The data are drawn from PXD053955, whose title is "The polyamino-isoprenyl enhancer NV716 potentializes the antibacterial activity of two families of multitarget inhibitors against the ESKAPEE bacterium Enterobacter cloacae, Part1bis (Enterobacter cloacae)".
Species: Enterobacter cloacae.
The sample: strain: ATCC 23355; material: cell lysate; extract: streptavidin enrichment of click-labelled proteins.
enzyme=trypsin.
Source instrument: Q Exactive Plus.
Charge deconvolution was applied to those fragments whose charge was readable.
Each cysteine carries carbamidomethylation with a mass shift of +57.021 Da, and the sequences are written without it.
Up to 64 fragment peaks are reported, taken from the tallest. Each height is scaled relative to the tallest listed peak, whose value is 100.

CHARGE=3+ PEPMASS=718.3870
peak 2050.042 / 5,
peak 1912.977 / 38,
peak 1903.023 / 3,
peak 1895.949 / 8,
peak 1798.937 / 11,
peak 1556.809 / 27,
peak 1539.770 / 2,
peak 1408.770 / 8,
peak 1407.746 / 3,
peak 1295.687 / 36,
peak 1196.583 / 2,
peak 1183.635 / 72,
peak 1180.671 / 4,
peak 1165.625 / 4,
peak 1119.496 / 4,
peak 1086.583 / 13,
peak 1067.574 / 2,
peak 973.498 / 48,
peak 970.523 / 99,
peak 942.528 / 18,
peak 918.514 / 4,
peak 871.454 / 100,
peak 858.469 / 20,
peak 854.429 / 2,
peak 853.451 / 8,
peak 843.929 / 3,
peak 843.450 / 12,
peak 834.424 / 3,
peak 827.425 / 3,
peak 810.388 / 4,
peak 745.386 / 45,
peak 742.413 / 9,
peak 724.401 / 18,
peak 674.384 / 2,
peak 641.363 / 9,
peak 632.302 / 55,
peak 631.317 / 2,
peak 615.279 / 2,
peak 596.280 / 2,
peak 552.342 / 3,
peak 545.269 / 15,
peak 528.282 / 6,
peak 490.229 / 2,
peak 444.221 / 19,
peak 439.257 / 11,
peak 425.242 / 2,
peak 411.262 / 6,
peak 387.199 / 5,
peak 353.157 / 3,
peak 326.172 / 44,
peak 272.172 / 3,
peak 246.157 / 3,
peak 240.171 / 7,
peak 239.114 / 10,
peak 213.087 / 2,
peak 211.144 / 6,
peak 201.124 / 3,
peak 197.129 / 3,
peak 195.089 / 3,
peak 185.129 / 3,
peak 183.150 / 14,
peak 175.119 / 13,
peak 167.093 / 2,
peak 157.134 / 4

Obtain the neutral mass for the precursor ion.
2152.139 Da = 3 × (m/z − 1.00728).

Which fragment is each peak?
175.119 (y1), 183.150 (int PI-28), 197.129 (int VP), 201.124 (int IS), 211.144 (int PI), 213.087 (int PD), 326.172 (int EVP), 387.199 (y3), 425.242 (int VPID), 439.257 (int EVPI), 444.221 (y4), 528.282 (b4), 545.269 (y5), 552.342 (int PIDII), 615.279 (y6-17), 632.302 (y6), 641.363 (b5), 724.401 (b6-18), 742.413 (b6), 745.386 (y7), 853.451 (b7-18), 854.429 (b7-17), 858.469 (y8), 871.454 (b7), 942.528 (a8), 970.523 (b8), 973.498 (y9), 1067.574 (b9), 1086.583 (y10), 1165.625 (y11-18), 1180.671 (b10), 1183.635 (y11), 1295.687 (b11), 1408.770 (b12)

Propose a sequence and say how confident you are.
RIEELTEVPIDIISTGPDR 99%

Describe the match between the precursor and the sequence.
The calculated value is m/z 718.3865, and the resulting error is +0.7 ppm.

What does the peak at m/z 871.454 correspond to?
m/z 871.454 is assigned as b7, that is, the first 7 residues (RIEELTE), charge 1+.

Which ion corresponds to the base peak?
That's b7 at m/z 871.454, in other words the first 7 residues (RIEELTE), charge 1+.

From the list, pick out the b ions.
b4, b5, b6, b7, b8, b9, b10, b11 and b12.